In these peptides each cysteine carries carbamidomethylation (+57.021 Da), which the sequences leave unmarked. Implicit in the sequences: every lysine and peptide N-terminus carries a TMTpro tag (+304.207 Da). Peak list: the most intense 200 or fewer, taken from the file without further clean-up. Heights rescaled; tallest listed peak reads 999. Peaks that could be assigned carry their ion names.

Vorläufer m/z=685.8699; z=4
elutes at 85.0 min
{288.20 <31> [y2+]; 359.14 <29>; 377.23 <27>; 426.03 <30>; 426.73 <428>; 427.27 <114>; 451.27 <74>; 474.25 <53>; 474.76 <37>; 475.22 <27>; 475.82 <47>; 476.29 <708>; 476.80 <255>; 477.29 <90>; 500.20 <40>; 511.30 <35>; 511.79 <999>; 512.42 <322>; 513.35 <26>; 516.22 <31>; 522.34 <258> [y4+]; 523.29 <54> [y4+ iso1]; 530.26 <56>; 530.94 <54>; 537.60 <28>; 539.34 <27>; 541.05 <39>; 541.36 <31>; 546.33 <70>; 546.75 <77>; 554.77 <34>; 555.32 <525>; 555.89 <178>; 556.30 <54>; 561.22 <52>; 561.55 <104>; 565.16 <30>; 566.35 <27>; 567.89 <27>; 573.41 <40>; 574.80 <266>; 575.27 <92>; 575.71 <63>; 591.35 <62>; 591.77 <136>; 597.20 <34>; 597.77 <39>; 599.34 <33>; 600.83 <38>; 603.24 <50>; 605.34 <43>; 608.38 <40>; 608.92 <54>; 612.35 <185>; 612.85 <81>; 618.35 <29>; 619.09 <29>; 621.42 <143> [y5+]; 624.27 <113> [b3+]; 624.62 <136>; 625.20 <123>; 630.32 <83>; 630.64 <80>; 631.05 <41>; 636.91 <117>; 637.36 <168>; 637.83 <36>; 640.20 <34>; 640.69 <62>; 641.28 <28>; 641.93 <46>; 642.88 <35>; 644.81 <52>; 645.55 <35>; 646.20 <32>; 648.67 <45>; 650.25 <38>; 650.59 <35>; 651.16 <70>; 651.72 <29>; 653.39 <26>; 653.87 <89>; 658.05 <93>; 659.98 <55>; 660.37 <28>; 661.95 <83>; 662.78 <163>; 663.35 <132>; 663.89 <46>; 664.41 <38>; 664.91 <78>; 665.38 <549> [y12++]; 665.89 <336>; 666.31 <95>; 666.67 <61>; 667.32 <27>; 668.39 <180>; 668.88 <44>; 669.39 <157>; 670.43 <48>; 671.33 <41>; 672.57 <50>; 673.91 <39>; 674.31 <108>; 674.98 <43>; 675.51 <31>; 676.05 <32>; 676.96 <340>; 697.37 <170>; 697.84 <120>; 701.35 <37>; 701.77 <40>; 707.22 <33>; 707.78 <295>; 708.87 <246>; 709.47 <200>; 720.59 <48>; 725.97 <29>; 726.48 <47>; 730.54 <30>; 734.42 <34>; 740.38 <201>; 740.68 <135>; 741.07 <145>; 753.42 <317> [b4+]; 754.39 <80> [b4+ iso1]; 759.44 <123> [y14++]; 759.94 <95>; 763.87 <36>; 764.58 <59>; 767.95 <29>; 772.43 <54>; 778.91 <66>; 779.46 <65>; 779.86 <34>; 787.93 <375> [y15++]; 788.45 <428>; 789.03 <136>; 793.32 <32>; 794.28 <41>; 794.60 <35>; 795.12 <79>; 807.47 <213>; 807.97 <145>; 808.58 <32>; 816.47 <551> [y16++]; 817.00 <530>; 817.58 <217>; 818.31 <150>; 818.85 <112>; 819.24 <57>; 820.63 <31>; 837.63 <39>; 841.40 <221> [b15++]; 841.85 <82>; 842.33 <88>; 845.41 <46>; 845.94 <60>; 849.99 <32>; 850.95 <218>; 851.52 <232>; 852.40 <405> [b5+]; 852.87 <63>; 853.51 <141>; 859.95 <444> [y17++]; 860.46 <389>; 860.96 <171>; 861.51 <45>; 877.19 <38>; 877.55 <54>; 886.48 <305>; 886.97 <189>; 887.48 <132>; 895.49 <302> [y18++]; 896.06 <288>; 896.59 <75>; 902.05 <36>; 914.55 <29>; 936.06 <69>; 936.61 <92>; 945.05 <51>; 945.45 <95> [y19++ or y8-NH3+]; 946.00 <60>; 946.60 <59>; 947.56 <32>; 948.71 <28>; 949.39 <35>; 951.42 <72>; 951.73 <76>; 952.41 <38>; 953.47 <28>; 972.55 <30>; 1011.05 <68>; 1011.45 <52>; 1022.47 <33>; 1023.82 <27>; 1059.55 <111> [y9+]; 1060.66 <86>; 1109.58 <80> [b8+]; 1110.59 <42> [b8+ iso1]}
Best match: GDFEVVASGGTSGGRPLEVVYALR, 0.99
Modifications: only the fixed ones; Calculated monoisotopic mass: 2739.4516 Da; Matched intensity: 19%; Bonds covered: 13 of 23; Species: Streptomyces formicae; Precursor neutral mass: 2739.450 Da; Residues whose order the peaks leave open: G1-F3, T11-S12, G13-R15, P16-V19, Y21-A22, L23-R24

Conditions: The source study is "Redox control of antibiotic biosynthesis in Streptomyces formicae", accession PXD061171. The sample originates from Streptomyces formicae. Experimental condition: material: whole-cell biomass; medium: SFM agar; time: 5 days growth. Enzymatic digestion was performed using trypsin. Recorded with CID fragmentation (instrument: Orbitrap Eclipse). Fragment masses are of low resolution, good to about 0.5 m/z.